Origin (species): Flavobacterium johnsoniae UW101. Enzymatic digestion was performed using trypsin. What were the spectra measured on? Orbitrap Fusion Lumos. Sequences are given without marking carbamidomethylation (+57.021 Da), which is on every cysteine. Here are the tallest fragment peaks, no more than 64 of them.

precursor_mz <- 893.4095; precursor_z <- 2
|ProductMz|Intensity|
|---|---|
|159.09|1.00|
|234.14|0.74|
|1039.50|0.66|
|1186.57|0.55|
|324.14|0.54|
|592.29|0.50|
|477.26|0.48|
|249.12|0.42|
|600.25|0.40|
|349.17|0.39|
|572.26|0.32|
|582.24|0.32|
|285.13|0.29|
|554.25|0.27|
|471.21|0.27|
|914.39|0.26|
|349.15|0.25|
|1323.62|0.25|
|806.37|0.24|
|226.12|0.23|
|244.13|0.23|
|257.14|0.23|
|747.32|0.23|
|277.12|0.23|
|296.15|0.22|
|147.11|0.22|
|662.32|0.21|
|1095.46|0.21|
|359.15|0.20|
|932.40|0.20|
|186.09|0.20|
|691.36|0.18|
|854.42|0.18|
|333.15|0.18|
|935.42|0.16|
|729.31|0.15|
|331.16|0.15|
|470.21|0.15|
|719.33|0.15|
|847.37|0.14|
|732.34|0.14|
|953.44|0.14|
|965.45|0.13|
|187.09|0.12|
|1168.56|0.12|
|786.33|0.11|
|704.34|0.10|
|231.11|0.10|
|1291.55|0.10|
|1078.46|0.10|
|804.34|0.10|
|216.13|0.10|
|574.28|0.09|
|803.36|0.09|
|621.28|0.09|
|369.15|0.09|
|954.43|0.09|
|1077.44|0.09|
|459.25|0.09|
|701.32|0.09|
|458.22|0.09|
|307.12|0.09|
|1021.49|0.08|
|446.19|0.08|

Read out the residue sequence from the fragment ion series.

The precursor m/z of 893.4095 at charge 2+ translates to a neutral mass of 1784.804 Da.

y ions in order from the C-terminus, measured from water plus a proton (19.018):
y1 147.11: +128.09 = K
y2 234.14: +87.03 = S
y3 349.17: +115.03 = D
y4 477.26: +128.09 = K
y5 592.29: +115.03 = D
y6 691.36: +99.07 = V
y7 854.42: +163.06 = Y
y9 1039.50: +185.08 = perhaps A + N, or G + Q (order unknown)
y10 1186.57: +147.07 = F
y11 1323.62: +137.05 = H
The gap from the last y ion to the whole peptide (MH+) is 462.19, which corresponds to residues not identified by this step

b ladder, read from the N-terminal end, beginning with a proton (1.007):
b2 277.12: +276.11 = perhaps E + F (order unknown)
b4 600.25: +323.13 = perhaps H + W (order unknown)
b5 747.32: +147.07 = F
b6 804.34: +57.02 = G
b7 932.40: +128.06 = Q
b8 1095.46: +163.06 = Y

b 277.12 plus y 1323.62 differs from the neutral mass plus two protons by 186.08 = W

So far the sequence reads (276.11 Da)WHFGQYVDKDSK, with masses in place of the unread parts.

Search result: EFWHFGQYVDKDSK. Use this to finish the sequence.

Gap 276.11 -> EF (276.111)
Peptide mass: 1784.816 Da (calculated).

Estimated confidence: very strong, 99%
Peak labels:
147.11: y(1)
159.09: W immonium
186.09: int. GQ
216.13: y(2)-H2O
234.14: y(2)
244.13: int. DK
249.12: a(2)
257.14: int. HF-CO
277.12: b(2)
285.13: int. HF
296.15: int. WH-CO
324.14: int. WH
331.16: y(3)-H2O
333.15: int. FGQ
349.15: int. GQY
349.17: y(3)
359.15: int. DKD
446.19: int. DKDS
458.22: int. VDKD
459.25: y(4)-H2O
470.21: int. HFGQ
471.21: int. FWH
477.26: y(4)
572.26: a(4)
574.28: y(5)-H2O
582.24: b(4)-H2O
592.29: y(5)
600.25: b(4)
662.32: y(11) 2+
691.36: y(6)
719.33: b(11) 2+
729.31: b(5)-H2O
747.32: b(5)
786.33: b(6)-H2O
804.34: b(6)
854.42: y(7)
914.39: b(7)-H2O
932.40: b(7)
965.45: y(8)-NH3
1021.49: y(9)-H2O
1039.50: y(9)
1077.44: b(8)-H2O
1095.46: b(8)
1168.56: y(10)-H2O
1186.57: y(10)
1291.55: b(10)-H2O
1323.62: y(11)